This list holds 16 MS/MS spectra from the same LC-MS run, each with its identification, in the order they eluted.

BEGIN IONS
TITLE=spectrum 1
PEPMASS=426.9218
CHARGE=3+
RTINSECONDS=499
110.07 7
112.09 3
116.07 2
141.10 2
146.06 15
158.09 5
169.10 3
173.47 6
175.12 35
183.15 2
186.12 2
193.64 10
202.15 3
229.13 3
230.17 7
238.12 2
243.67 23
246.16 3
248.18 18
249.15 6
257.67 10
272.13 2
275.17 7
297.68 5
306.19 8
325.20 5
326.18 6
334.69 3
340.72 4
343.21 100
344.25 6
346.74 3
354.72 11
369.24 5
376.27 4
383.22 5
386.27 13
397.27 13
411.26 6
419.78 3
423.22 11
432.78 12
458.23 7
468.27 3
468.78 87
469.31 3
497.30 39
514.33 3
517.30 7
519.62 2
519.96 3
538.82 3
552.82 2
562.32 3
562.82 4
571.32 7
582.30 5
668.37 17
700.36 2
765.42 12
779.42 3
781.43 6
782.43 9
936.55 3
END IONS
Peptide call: [+229.1629]-RQPPIDPAR, probability 99%
Modified residues: a TMT 6/10/11-plex tag on the N-terminus | Monoisotopic mass: 1277.7407 Da | Precursor mass error: +2.2 ppm | Backbone bonds with an ion: 8 of 8 | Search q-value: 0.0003 | Taxon: Chaetomium thermophilum
Marked peaks:
R-NH3 immonium 112.09
internal PA-CO 141.10
y(1)-NH3 158.09
internal PA 169.10
y(1) 175.12
b(1)++ 193.64
y(2)-NH3 229.13
cleaved tag 230.17
y(2) 246.16
b(2)-NH3++ 249.15
b(2)++ 257.67
b(3)-NH3++ 297.68
b(3)++ 306.19
y(3)-H2O 325.20
y(3)-NH3 326.18
y(6)++ 334.69
y(3) 343.21
b(4)++ 354.72
y(7)++ 383.22
b(1) 386.27
b(5)++ 411.26
internal PPID 423.22
y(4) 458.23
b(6)++ 468.78
b(2)-NH3 497.30
b(2) 514.33
b(7)++ 517.30
b(8)++ 552.82
y(5) 571.32
y(6) 668.37
y(7) 765.42
b(6) 936.55

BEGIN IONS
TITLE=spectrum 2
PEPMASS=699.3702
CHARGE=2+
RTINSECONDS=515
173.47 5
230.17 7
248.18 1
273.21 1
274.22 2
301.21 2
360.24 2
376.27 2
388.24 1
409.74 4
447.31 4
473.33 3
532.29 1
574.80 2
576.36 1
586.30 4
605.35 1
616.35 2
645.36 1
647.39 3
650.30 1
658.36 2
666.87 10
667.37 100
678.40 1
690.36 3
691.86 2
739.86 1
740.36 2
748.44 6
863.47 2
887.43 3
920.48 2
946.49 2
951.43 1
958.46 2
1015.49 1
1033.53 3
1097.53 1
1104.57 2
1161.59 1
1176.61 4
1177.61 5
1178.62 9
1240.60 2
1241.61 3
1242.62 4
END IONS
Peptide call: [+229.1629]-ASM[+15.9949]DTAEAK[+229.1629], probability 90%
Modified residues: a TMT 6/10/11-plex tag on the N-terminus, oxidation on M3 and a TMT 6/10/11-plex tag on K9 | Monoisotopic mass: 1396.7274 Da | Precursor mass error: -1.1 ppm | Backbone bonds with an ion: 8 of 8 | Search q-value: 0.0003 | Taxon: Chaetomium thermophilum
Marked peaks:
cleaved tag 230.17
a(1) 273.21
b(1) 301.21
a(2) 360.24
y(1) 376.27
b(2) 388.24
y(2) 447.31
y(3) 576.36
b(4)-CH4SO 586.30
y(4) 647.39
b(4) 650.30
parent-CH4SO++ 667.37
parent-H2O++ 690.36
y(5) 748.44
y(6) 863.47
b(7)-CH4SO 887.43
b(7) 951.43
b(8)-CH4SO 958.46
y(8)-CH4SO 1033.53
y(8) 1097.53

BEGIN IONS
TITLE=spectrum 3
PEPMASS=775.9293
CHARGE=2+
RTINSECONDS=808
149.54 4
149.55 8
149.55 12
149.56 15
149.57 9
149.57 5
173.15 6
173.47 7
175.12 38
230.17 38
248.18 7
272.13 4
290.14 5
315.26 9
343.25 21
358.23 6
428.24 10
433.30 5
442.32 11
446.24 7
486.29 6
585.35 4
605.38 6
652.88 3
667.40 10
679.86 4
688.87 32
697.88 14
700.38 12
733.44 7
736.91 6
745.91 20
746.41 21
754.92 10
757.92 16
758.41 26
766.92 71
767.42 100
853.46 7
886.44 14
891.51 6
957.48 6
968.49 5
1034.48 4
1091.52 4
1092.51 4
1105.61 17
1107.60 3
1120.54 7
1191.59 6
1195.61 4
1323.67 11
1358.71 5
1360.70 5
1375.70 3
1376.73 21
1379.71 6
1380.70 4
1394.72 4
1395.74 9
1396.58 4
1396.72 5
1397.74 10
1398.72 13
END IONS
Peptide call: [+229.1629]-IVYQSAVDRDR, probability 99%
Modified residues: a TMT 6/10/11-plex tag on the N-terminus | Monoisotopic mass: 1549.8415 Da | Precursor mass error: +1.6 ppm | Backbone bonds with an ion: 8 of 10 | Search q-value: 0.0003 | Taxon: Chaetomium thermophilum
Marked peaks:
y(1) 175.12
cleaved tag 230.17
y(2)-H2O 272.13
y(2) 290.14
a(1) 315.26
b(1) 343.25
y(3)-H2O 428.24
b(2) 442.32
y(3) 446.24
b(3) 605.38
b(10)-H2O++ 679.86
b(10)++ 688.87
b(4) 733.44
parent-H2O++ 766.92
parent-NH3++ 767.42
b(6) 891.51
y(9)-H2O 1091.52
y(9)-NH3 1092.51
b(8) 1105.61
b(10)-H2O 1358.71
b(10) 1376.73

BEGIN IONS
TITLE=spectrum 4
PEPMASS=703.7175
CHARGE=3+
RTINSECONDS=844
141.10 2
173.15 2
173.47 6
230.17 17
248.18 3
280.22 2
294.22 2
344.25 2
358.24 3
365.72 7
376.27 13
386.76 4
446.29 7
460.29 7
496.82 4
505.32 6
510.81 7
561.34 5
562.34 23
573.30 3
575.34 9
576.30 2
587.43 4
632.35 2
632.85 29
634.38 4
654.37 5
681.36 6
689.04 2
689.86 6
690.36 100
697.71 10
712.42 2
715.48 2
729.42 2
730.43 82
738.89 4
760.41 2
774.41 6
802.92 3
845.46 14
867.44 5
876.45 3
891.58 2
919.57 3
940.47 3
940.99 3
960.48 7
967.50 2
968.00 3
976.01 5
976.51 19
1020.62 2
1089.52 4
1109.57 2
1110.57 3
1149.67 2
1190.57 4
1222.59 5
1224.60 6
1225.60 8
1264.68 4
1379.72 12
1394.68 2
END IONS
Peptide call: [+229.1629]-K[+229.1629]QGFTEDDPAGEK[+229.1629], probability 99%
Modified residues: a TMT 6/10/11-plex tag on the N-terminus, a TMT 6/10/11-plex tag on K1 and a TMT 6/10/11-plex tag on K13 | Monoisotopic mass: 2108.1358 Da | Precursor mass error: -2.4 ppm | Backbone bonds with an ion: 12 of 12 | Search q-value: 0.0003 | Taxon: Chaetomium thermophilum
Marked peaks:
cleaved tag 230.17
b(1)++ 294.22
b(2)++ 358.24
y(5)++ 365.72
y(1) 376.27
b(3)++ 386.76
b(4)++ 460.29
y(2) 505.32
b(5)++ 510.81
y(3) 562.34
b(6)++ 575.34
b(1) 587.43
b(7)++ 632.85
b(8)-H2O++ 681.36
b(8)++ 690.36
parent-H2O+++ 697.71
y(5)-H2O 712.42
b(2) 715.48
y(5) 730.43
b(9)++ 738.89
b(10)++ 774.41
b(11)++ 802.92
y(6) 845.46
b(12)++ 867.44
a(4) 891.58
b(4) 919.57
y(7) 960.48
b(5) 1020.62
y(8) 1089.52
b(6) 1149.67
y(9) 1190.57
b(7) 1264.68
b(8) 1379.72

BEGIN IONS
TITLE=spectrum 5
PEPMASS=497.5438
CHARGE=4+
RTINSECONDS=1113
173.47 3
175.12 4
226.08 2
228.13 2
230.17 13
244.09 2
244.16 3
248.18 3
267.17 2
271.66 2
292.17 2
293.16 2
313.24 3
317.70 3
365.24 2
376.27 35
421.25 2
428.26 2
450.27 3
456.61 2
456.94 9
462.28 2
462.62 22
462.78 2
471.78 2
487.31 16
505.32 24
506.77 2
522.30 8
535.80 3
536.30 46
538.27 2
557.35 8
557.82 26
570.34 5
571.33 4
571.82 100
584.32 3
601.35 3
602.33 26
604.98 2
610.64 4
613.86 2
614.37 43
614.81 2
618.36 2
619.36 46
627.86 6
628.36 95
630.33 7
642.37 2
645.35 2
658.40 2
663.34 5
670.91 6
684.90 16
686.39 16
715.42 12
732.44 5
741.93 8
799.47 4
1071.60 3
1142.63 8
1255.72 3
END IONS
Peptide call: [+229.1629]-SVSRPVSEALLNEK[+229.1629], probability 99%
Modified residues: a TMT 6/10/11-plex tag on the N-terminus and a TMT 6/10/11-plex tag on K14 | Monoisotopic mass: 1986.1515 Da | Precursor mass error: -2.7 ppm | Backbone bonds with an ion: 8 of 13 | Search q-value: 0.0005 | Taxon: Chaetomium thermophilum
Marked peaks:
internal NE-H2O 226.08
internal LN 228.13
cleaved tag 230.17
internal NE 244.09
y(2)-H2O++ 244.16
y(1) 376.27
b(6)++ 428.26
y(6)-NH3++ 450.27
b(7)-H2O++ 462.78
b(7)++ 471.78
y(2)-H2O 487.31
y(2) 505.32
b(8)++ 536.30
y(8)-H2O++ 557.82
b(9)++ 571.82
y(3)-H2O 601.35
y(3)-NH3 602.33
y(3) 619.36
b(10)++ 628.36
b(4)-NH3 642.37
b(11)++ 684.90
y(4)-NH3 715.42
y(4) 732.44
b(12)++ 741.93
b(8) 1071.60
b(9) 1142.63
b(10) 1255.72

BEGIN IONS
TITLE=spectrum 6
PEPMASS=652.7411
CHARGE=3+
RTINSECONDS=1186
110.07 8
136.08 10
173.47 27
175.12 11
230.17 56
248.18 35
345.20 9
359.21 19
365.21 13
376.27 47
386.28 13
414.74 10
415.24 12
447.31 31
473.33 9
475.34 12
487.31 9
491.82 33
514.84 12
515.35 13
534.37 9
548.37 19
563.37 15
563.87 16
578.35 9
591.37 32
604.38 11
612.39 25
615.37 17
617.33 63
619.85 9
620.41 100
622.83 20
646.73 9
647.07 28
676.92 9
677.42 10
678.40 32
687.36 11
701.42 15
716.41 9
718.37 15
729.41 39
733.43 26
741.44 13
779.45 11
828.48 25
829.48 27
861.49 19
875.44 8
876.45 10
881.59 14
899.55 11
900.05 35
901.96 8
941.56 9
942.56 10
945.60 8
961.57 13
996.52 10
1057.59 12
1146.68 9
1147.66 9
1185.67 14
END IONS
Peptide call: [+229.1629]-AK[+229.1629]LPNIQEEVK[+229.1629], probability 99%
Modified residues: a TMT 6/10/11-plex tag on the N-terminus, a TMT 6/10/11-plex tag on K2 and a TMT 6/10/11-plex tag on K11 | Monoisotopic mass: 1955.2024 Da | Precursor mass error: -0.5 ppm | Backbone bonds with an ion: 7 of 10 | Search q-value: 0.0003 | Taxon: Chaetomium thermophilum
Marked peaks:
cleaved tag 230.17
y(1) 376.27
b(3)++ 386.28
y(2) 475.34
b(5)++ 491.82
b(6)++ 548.37
y(3) 604.38
b(7)++ 612.39
parent-H2O+++ 646.73
parent-NH3+++ 647.07
b(8)++ 676.92
b(8)++ iso1 677.42
y(4) 733.43
b(9)++ 741.44
y(5) 861.49
y(8) 1185.67

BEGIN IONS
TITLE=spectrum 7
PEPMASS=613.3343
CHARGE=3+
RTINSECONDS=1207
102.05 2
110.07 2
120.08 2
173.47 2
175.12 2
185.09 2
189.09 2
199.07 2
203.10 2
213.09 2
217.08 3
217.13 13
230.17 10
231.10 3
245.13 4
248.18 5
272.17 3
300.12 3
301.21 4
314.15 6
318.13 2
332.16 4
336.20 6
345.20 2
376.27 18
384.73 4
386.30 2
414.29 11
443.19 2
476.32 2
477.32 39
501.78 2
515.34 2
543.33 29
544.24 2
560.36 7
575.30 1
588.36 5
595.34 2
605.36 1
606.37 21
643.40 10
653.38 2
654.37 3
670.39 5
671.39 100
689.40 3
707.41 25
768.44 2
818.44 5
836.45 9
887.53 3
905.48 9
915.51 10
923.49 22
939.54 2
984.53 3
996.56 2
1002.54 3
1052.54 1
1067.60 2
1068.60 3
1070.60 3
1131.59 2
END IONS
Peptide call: [+229.1629]-AIEQPFSETETK[+229.1629], probability 99%
Modified residues: a TMT 6/10/11-plex tag on the N-terminus and a TMT 6/10/11-plex tag on K12 | Monoisotopic mass: 1836.9875 Da | Precursor mass error: -3.5 ppm | Backbone bonds with an ion: 11 of 11 | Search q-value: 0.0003 | Taxon: Chaetomium thermophilum
Marked peaks:
E immonium 102.05
F immonium 120.08
internal SE-CO 189.09
internal SE-H2O 199.07
internal ET-CO 203.10
internal ET-H2O 213.09
internal SE 217.08
internal PF-CO 217.13
cleaved tag 230.17
internal ET 231.10
internal PF 245.13
internal SET-H2O 300.12
b(1) 301.21
internal PFS-H2O 314.15
internal SET 318.13
internal PFS 332.16
y(4)-H2O++ 345.20
y(1) 376.27
a(2) 386.30
b(2) 414.29
y(2) 477.32
a(3) 515.34
b(3) 543.33
y(8)-H2O++ 575.30
y(3)-H2O 588.36
y(3) 606.37
a(4) 643.40
b(4)-H2O 653.38
b(4)-NH3 654.37
b(4) 671.39
y(4)-H2O 689.40
y(4) 707.41
b(5) 768.44
y(5)-H2O 818.44
y(5) 836.45
y(6)-H2O 905.48
b(6) 915.51
y(6) 923.49
b(7)-H2O 984.53
b(7) 1002.54
y(7)-H2O 1052.54
b(8) 1131.59

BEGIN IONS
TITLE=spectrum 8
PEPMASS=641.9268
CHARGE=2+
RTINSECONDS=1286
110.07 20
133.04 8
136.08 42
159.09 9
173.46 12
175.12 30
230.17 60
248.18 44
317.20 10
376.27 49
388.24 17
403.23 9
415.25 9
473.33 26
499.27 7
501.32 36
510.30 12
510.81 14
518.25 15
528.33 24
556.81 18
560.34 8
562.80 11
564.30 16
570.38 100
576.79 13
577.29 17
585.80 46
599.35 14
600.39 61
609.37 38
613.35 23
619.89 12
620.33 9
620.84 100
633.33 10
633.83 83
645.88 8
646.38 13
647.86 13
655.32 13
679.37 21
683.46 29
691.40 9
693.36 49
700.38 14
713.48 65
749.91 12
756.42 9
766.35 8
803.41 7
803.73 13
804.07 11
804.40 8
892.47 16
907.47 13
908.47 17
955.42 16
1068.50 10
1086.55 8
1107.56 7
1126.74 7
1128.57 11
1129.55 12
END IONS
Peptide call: [+229.1629]-SALVLPPK[+229.1629], probability 99%
Modified residues: a TMT 6/10/11-plex tag on the N-terminus and a TMT 6/10/11-plex tag on K8 | Monoisotopic mass: 1281.8426 Da | Precursor mass error: -2.8 ppm | Backbone bonds with an ion: 7 of 7 | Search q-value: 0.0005 | Taxon: Chaetomium thermophilum
Marked peaks:
cleaved tag 230.17
b(1) 317.20
y(1) 376.27
b(2) 388.24
y(2) 473.33
b(3) 501.32
y(3) 570.38
b(4) 600.39
y(4) 683.46
b(5) 713.48

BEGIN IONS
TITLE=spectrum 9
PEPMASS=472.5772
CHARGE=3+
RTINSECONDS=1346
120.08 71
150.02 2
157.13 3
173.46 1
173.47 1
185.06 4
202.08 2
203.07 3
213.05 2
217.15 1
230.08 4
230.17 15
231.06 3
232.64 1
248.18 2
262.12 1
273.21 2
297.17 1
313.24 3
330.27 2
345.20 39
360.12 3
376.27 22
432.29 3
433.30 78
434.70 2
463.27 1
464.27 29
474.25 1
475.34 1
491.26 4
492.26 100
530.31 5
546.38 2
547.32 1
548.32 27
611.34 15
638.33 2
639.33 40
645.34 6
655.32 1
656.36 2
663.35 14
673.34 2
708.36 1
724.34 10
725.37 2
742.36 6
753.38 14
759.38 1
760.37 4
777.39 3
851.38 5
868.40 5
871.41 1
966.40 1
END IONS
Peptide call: [+229.1629]-DFFNDDGK[+229.1629], probability 99%
Modified residues: a TMT 6/10/11-plex tag on the N-terminus and a TMT 6/10/11-plex tag on K8 | Monoisotopic mass: 1414.7134 Da | Precursor mass error: -2.6 ppm | Backbone bonds with an ion: 7 of 7 | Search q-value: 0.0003 | Taxon: Chaetomium thermophilum
Marked peaks:
F immonium 120.08
internal ND-CO 202.08
internal DD-CO 203.07
y(2)++ 217.15
internal ND 230.08
cleaved tag 230.17
internal DD 231.06
internal FN 262.12
b(1) 345.20
y(1) 376.27
y(2) 433.30
a(2) 464.27
b(2)-H2O 474.25
b(2) 492.26
y(3)-H2O 530.31
y(3) 548.32
a(3) 611.34
b(3) 639.33
y(4)-H2O 645.34
y(4) 663.35
b(4) 753.38
y(5)-H2O 759.38
y(5)-NH3 760.37
y(5) 777.39
b(5)-NH3 851.38
b(5) 868.40
b(6)-NH3 966.40

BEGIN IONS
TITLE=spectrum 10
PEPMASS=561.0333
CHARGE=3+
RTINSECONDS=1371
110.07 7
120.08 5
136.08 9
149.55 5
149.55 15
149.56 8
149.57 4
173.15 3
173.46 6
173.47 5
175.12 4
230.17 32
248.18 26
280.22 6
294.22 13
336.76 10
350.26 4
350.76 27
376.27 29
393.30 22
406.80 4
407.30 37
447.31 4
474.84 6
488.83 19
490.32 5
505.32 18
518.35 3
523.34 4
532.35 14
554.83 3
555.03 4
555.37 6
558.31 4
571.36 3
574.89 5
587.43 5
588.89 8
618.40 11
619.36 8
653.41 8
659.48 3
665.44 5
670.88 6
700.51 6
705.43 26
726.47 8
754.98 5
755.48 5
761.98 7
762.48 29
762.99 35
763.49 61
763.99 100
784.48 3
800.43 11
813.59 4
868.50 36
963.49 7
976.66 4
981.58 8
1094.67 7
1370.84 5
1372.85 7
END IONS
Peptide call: [+229.1629]-K[+229.1629]LIYSLEK[+229.1629], probability 99%
Modified residues: a TMT 6/10/11-plex tag on the N-terminus, a TMT 6/10/11-plex tag on K1 and a TMT 6/10/11-plex tag on K8 | Monoisotopic mass: 1680.0794 Da | Precursor mass error: -0.8 ppm | Backbone bonds with an ion: 7 of 7 | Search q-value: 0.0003 | Taxon: Chaetomium thermophilum
Marked peaks:
Y immonium 136.08
cleaved tag 230.17
b(1)++ 294.22
b(2)++ 350.76
y(1) 376.27
b(3)++ 407.30
b(4)++ 488.83
y(2) 505.32
b(5)-H2O++ 523.34
b(5)++ 532.35
parent-H2O+++ 555.03
parent-H2O+++ iso1 555.37
b(1) 587.43
b(6)++ 588.89
y(3) 618.40
b(7)++ 653.41
b(2) 700.51
y(4) 705.43
b(3) 813.59
y(5) 868.50
b(4) 976.66
y(6) 981.58
y(7) 1094.67

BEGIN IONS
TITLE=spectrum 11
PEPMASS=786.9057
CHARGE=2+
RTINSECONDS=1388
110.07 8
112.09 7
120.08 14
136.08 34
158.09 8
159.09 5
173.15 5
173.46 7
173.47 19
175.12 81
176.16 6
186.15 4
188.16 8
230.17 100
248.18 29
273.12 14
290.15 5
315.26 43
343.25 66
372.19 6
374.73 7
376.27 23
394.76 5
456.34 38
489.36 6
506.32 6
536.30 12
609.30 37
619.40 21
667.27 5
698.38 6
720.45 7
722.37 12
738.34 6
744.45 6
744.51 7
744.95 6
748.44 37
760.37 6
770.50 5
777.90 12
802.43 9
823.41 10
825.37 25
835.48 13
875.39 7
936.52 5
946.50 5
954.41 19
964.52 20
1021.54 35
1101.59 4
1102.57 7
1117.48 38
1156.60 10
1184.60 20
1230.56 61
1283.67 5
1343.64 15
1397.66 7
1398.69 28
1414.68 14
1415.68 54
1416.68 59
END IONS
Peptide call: [+229.1629]-ILYESEGYVDR, probability 99%
Modified residues: a TMT 6/10/11-plex tag on the N-terminus | Monoisotopic mass: 1571.8034 Da | Precursor mass error: -4.2 ppm | Backbone bonds with an ion: 10 of 10 | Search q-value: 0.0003 | Taxon: Chaetomium thermophilum
Marked peaks:
R-NH3 immonium 112.09
Y immonium 136.08
y(1)-NH3 158.09
y(1) 175.12
cleaved tag 230.17
y(2)-NH3 273.12
y(2) 290.15
a(1) 315.26
b(1) 343.25
y(3)-NH3 372.19
b(2) 456.34
y(5) 609.30
b(3) 619.40
a(4) 720.45
y(6) 738.34
b(4) 748.44
parent-H2O++ 777.90
y(7) 825.37
b(5) 835.48
a(6) 936.52
b(6)-H2O 946.50
y(8) 954.41
b(6) 964.52
b(7) 1021.54
y(9) 1117.48
a(8) 1156.60
b(8) 1184.60
y(10) 1230.56
b(9) 1283.67
b(10) 1398.69

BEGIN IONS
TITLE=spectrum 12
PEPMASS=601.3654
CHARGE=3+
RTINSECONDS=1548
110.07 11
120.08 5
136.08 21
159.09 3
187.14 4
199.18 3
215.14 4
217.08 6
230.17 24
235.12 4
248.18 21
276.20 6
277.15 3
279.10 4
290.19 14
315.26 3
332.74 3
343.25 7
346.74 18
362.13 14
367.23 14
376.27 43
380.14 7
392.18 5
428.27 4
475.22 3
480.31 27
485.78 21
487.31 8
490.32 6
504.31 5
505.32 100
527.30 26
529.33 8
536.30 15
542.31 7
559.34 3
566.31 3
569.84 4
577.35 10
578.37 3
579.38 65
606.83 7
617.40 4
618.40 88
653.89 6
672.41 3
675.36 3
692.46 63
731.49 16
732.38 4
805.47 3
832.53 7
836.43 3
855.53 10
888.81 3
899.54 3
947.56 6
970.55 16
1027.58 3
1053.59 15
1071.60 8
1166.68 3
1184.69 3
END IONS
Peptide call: [+229.1629]-HIVIYDTLIEK[+229.1629], probability 99%
Modified residues: a TMT 6/10/11-plex tag on the N-terminus and a TMT 6/10/11-plex tag on K11 | Monoisotopic mass: 1801.0755 Da | Precursor mass error: -0.6 ppm | Backbone bonds with an ion: 10 of 10 | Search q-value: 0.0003 | Taxon: Chaetomium thermophilum
Marked peaks:
H immonium 110.07
Y immonium 136.08
internal TL-CO 187.14
internal TL 215.14
internal DT 217.08
cleaved tag 230.17
internal IY 277.15
internal YD 279.10
b(3)++ 290.19
b(4)++ 346.74
internal YDT-H2O 362.13
b(1) 367.23
y(1) 376.27
internal YDT 380.14
internal IYD 392.18
b(5)++ 428.27
b(2) 480.31
b(6)++ 485.78
y(2)-H2O 487.31
y(2) 505.32
b(7)-H2O++ 527.30
b(7)++ 536.30
b(3) 579.38
y(3) 618.40
b(4) 692.46
y(4) 731.49
y(5) 832.53
b(5) 855.53
y(6) 947.56
b(6) 970.55
b(7)-H2O 1053.59
b(7) 1071.60
b(8)-H2O 1166.68
b(8) 1184.69

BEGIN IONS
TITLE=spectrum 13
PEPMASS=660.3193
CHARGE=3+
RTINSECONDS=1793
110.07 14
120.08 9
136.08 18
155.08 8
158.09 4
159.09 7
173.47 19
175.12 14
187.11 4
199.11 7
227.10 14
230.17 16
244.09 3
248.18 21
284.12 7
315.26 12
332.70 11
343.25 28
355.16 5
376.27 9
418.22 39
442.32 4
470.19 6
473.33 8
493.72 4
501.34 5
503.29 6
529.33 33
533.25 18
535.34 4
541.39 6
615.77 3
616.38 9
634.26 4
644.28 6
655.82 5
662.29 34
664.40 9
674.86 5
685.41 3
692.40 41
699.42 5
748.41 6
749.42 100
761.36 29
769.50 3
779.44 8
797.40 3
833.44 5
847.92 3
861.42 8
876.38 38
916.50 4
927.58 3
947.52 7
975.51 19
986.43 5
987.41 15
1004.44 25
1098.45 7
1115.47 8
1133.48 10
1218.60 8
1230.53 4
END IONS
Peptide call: [+229.1629]-IWYGPEQDVEDGWR, probability 99%
Modified residues: a TMT 6/10/11-plex tag on the N-terminus | Monoisotopic mass: 1977.9424 Da | Precursor mass error: -3.2 ppm | Backbone bonds with an ion: 12 of 13 | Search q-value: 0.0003 | Taxon: Chaetomium thermophilum
Marked peaks:
Y immonium 136.08
internal GP 155.08
y(1)-NH3 158.09
W immonium 159.09
y(1) 175.12
internal PE-CO 199.11
internal PE 227.10
cleaved tag 230.17
internal QD 244.09
internal GPE 284.12
a(1) 315.26
b(1) 343.25
internal PEQ 355.16
y(3) 418.22
internal PEQD 470.19
y(8)-H2O++ 493.72
a(2) 501.34
b(2) 529.33
y(4) 533.25
y(10)++ 615.77
y(11)++ 644.28
y(5) 662.29
a(3) 664.40
b(3) 692.40
b(4) 749.42
y(6) 761.36
y(7) 876.38
a(6) 947.52
b(6) 975.51
y(8)-H2O 986.43
y(8)-NH3 987.41
y(8) 1004.44
y(9)-H2O 1115.47
y(9) 1133.48
b(8) 1218.60
y(10) 1230.53

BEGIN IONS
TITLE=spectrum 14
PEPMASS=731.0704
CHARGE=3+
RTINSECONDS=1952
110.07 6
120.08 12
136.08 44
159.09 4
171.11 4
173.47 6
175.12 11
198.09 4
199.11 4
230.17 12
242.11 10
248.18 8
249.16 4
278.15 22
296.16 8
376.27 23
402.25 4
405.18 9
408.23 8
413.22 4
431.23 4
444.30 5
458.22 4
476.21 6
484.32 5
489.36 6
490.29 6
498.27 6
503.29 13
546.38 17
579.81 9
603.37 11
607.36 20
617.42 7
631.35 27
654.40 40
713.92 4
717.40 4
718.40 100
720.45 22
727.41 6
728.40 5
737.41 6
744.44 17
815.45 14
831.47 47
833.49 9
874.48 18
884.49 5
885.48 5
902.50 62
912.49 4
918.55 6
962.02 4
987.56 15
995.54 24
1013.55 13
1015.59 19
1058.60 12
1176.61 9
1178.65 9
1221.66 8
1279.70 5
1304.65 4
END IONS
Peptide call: [+229.1629]-M[+15.9949]LLDPPTYLASLQTNIR, probability 99%
Modified residues: a TMT 6/10/11-plex tag on the N-terminus and oxidation on M1 | Monoisotopic mass: 2190.1921 Da | Precursor mass error: -1.3 ppm | Backbone bonds with an ion: 14 of 16 | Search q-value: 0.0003 | Taxon: Chaetomium thermophilum
Marked peaks:
Y immonium 136.08
internal PT-CO 171.11
y(1) 175.12
internal PT 199.11
cleaved tag 230.17
internal PPT-H2O 278.15
internal PPT 296.16
y(3) 402.25
b(2) 490.29
y(4) 503.29
b(3) 603.37
y(5) 631.35
b(4)-CH4SO 654.40
b(4) 718.40
y(6)-NH3 727.41
y(13)-H2O++ 728.40
y(13)++ 737.41
y(6) 744.44
b(5) 815.45
y(7) 831.47
y(8)-H2O 884.49
y(8)-NH3 885.48
y(8) 902.50
b(7)-H2O 995.54
b(7) 1013.55
y(9) 1015.59
b(8) 1176.61
y(10) 1178.65
y(11) 1279.70

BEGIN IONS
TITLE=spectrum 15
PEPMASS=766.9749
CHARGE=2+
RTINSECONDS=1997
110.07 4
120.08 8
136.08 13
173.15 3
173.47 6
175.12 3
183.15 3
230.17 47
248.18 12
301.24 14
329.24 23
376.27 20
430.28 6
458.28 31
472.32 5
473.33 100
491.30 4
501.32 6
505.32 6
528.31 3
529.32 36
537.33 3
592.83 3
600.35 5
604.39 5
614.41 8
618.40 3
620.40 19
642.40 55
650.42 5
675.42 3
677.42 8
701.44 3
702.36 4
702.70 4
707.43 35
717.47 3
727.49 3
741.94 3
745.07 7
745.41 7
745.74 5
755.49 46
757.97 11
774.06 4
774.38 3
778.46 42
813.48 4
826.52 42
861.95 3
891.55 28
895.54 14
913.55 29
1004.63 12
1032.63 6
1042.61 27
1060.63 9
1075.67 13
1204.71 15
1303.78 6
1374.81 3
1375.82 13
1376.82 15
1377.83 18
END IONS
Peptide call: [+229.1629]-VEALLASFPK[+229.1629], probability 99%
Modified residues: a TMT 6/10/11-plex tag on the N-terminus and a TMT 6/10/11-plex tag on K10 | Monoisotopic mass: 1531.9380 Da | Precursor mass error: -1.8 ppm | Backbone bonds with an ion: 9 of 9 | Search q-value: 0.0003 | Taxon: Chaetomium thermophilum
Marked peaks:
F immonium 120.08
cleaved tag 230.17
a(1) 301.24
b(1) 329.24
y(1) 376.27
a(2) 430.28
b(2) 458.28
y(2) 473.33
a(3) 501.32
b(3) 529.32
a(4) 614.41
y(3) 620.40
b(4) 642.40
y(4) 707.43
a(5) 727.49
b(5) 755.49
parent-H2O++ 757.97
y(5) 778.46
b(6) 826.52
y(6) 891.55
b(7)-H2O 895.54
b(7) 913.55
y(7) 1004.63
a(8) 1032.63
b(8)-H2O 1042.61
b(8) 1060.63
y(8) 1075.67
y(9) 1204.71

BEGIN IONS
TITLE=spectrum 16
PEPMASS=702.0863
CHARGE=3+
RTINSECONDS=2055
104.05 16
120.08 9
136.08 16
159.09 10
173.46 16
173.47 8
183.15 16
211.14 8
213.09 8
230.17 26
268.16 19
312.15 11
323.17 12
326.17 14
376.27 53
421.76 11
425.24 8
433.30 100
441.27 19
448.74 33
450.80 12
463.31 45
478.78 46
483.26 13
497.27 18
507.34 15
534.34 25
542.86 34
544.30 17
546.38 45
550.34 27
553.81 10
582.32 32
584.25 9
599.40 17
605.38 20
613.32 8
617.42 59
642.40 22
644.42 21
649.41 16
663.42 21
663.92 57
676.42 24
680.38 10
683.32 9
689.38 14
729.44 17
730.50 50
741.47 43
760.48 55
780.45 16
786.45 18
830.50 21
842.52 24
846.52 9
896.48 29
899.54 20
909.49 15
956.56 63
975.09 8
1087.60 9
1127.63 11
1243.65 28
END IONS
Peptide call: [+229.1629]-EVALVTGGMSSILALGK[+229.1629], probability 99%
Modified residues: a TMT 6/10/11-plex tag on the N-terminus and a TMT 6/10/11-plex tag on K17 | Monoisotopic mass: 2103.2379 Da | Precursor mass error: -0.4 ppm | Backbone bonds with an ion: 11 of 16 | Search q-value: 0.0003 | Taxon: Chaetomium thermophilum
Marked peaks:
M immonium 104.05
cleaved tag 230.17
y(1) 376.27
y(2) 433.30
y(3) 546.38
y(4) 617.42
b(4) 642.40
y(5) 730.50
b(5) 741.47
b(6) 842.52
b(7) 899.54
b(8) 956.56
b(9) 1087.60
b(11)-H2O 1243.65

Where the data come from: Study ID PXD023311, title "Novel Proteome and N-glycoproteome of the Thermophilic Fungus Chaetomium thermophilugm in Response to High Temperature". Sample from Thermochaetoides thermophila. Recorded for this sample: strain: CGMCC 3.17990; material: mycelium; medium: CCM medium; time: 3 days growth; temperature: 30, 50 and 55 °C mixed in one TMT set; fraction: 7. Digestion was done with trypsin. Which instrument and fragmentation? Q Exactive Plus and HCD.